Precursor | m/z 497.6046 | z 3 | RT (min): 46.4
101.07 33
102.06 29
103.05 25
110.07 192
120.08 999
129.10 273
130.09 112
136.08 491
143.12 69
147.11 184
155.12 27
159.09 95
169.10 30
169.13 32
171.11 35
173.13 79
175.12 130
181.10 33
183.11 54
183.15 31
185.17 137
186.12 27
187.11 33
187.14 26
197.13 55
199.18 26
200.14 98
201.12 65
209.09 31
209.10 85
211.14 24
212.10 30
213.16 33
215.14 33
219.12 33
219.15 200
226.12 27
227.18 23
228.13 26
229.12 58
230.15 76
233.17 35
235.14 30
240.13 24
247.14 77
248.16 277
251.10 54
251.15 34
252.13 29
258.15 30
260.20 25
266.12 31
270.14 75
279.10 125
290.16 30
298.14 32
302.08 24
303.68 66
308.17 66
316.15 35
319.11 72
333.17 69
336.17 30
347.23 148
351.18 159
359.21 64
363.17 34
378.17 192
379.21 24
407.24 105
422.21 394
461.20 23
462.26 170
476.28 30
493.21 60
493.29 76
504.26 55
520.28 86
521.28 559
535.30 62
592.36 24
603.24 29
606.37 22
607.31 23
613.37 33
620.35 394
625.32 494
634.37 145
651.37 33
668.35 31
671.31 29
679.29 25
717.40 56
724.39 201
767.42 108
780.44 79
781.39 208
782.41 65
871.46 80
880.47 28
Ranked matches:
  NVHAVVFVYDVTK (99%)
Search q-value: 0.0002; Neutral mass: 1489.792 Da
What each peak is:
120.08 imm. F
521.28 b5
625.32 y5
136.08 imm. Y
422.21 b4
620.35 b6
248.16 y2
129.10 y1-H2O
724.39 y6
219.15 VF-CO internal
110.07 imm. H
378.17 VYD internal
147.11 y1
462.26 y4
351.18 b3
347.23 y3
279.10 YD internal
130.09 y1-NH3
767.42 b7
407.24 VHAV internal
209.10 HA internal
871.46 y7
173.13 VT-CO internal
247.14 VF internal
230.15 y2-H2O
493.29 a5
143.12 AV-CO internal
333.17 b3-H2O
308.17 VHA internal
201.12 VT internal
535.30 y9++
504.26 b5-NH3
251.10 YD-CO internal
183.11 VT-H2O internal
171.11 AV internal
316.15 DVT internal
298.14 DVT-H2O internal
186.12 a2
592.36 a6
607.31 y5-H2O

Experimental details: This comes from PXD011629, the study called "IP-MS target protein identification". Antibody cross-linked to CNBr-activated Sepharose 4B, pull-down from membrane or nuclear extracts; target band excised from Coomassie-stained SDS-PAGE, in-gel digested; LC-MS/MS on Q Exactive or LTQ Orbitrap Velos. The sample: material: SDS-PAGE gel band of immunoprecipitate; treatment: immunoprecipitation with monoclonal antibody; extract: antibody pull-down, in-gel digest. Digested with trypsin. Fragment ions were generated by HCD.